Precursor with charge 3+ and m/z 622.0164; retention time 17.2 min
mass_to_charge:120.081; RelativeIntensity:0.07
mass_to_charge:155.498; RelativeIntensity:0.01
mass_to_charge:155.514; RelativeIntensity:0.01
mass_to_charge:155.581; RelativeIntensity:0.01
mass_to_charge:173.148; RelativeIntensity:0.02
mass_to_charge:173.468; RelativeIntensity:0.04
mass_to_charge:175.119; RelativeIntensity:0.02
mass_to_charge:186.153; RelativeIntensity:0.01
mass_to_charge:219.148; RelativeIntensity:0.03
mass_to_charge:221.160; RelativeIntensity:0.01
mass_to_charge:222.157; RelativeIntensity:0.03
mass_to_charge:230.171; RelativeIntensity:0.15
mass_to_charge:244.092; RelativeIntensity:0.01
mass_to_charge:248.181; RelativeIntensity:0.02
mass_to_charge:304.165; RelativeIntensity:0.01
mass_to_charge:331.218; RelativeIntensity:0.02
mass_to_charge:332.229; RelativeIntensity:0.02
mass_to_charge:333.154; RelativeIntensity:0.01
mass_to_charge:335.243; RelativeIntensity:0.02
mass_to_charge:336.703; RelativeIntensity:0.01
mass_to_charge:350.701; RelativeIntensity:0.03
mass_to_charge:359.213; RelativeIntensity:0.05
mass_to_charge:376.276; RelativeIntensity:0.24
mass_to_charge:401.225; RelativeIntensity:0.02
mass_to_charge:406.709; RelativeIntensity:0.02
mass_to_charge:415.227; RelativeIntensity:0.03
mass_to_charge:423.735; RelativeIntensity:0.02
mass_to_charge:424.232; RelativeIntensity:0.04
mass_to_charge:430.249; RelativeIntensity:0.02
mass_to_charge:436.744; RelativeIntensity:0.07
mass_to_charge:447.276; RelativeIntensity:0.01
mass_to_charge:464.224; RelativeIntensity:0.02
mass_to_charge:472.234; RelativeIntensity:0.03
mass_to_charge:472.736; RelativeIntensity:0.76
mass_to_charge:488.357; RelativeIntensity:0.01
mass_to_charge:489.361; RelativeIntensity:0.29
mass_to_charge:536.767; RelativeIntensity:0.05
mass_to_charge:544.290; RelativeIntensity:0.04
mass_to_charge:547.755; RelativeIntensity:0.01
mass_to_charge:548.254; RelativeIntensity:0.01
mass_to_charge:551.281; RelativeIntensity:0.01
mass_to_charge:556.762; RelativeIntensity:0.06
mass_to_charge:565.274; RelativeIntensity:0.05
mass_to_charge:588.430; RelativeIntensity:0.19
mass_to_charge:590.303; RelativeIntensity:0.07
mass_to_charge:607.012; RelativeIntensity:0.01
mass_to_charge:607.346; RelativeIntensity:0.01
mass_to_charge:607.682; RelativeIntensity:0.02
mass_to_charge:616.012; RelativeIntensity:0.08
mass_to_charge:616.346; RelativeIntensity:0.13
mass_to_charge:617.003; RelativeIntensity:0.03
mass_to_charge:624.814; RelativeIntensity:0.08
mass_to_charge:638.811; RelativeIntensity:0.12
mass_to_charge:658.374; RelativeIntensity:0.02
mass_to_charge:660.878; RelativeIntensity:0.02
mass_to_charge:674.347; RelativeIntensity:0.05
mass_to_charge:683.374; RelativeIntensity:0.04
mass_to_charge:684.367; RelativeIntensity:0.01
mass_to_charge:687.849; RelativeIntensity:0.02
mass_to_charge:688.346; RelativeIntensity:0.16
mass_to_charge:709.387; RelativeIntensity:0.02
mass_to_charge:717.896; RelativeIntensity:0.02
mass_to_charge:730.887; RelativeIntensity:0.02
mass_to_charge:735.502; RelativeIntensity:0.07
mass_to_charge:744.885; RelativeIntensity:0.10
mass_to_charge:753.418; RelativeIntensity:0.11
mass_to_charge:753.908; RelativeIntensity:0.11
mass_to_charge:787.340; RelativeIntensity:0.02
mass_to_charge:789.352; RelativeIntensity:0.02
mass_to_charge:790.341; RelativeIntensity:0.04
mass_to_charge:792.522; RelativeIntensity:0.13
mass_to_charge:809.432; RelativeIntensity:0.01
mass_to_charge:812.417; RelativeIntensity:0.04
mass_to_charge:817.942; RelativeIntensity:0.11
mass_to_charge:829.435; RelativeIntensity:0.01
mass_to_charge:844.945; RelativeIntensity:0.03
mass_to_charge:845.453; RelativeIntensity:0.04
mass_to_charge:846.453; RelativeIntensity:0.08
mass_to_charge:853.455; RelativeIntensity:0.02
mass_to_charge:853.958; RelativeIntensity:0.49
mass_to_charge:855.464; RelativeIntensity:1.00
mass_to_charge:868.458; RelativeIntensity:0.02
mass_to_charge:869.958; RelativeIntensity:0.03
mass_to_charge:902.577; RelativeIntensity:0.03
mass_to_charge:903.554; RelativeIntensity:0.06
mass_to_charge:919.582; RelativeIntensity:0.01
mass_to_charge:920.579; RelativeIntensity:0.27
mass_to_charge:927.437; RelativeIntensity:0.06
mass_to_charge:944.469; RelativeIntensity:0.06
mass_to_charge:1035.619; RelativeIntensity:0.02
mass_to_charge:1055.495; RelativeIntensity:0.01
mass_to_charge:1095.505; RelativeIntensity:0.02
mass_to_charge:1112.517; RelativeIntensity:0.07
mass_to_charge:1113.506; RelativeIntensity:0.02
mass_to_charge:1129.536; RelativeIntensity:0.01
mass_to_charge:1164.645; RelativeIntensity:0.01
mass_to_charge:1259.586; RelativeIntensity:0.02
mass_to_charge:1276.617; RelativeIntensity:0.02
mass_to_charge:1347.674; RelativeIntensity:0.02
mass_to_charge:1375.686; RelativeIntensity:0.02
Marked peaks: 120.081 immonium F, 230.171 whole tag, 244.092 int DQ, 304.165 int GFV, 331.218 a1, 333.154 int QGF, 350.701 b4++, 359.213 b1, 376.276 y1, 406.709 b5-NH3++, 415.227 b5++, 430.249 b2, 464.224 b6-NH3++, 472.736 b6++, 489.361 y2, 536.767 b7++, 544.290 b3, 556.762 b8-NH3++, 565.274 b8++, 588.430 y3, 616.012 parent-H2O+++, 616.346 parent-NH3+++, 638.811 b9++, 660.878 y9++, 683.374 b4-NH3, 688.346 b10++, 709.387 y10-NH3++, 717.896 y10++, 735.502 y4, 744.885 b11++, 753.418 y11++, 792.522 y5, 812.417 b5-NH3, 829.435 b5, 903.554 y6-NH3, 920.579 y6, 927.437 b6-NH3, 944.469 b6, 1035.619 y7, 1055.495 b7-NH3, 1112.517 b8-NH3, 1129.536 b8, 1164.645 y8, 1259.586 b9-NH3, 1276.617 b9, 1375.686 b10
Possible sequences:
1) [+229.1629]-EANREDQGFVIK[+229.1629] [99%]
Chemical formula: C76[13C]8H136N20[15N]2O25
Precursor mass error: +0.9 ppm
Share of listed intensity explained: 56%
Backbone bonds with an ion: 11 of 11
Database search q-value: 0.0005
Protein match: Glucose-1-phosphate adenylyltransferase (STA6, Q9LLL6)
Position in protein: 485-496

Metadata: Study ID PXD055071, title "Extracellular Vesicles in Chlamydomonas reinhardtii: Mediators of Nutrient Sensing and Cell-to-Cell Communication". Material from Chlamydomonas reinhardtii was analysed. Cells grown in TAP or nitrogen-free TAP under continuous light at 25 °C; extracellular vesicles isolated from culture medium and proteins analysed by LC-MS/MS on an Orbitrap Fusion. Conditions of this sample: material: extracellular vesicles from culture medium. The digestion used trypsin. Data were collected with HCD fragmentation on Orbitrap Fusion.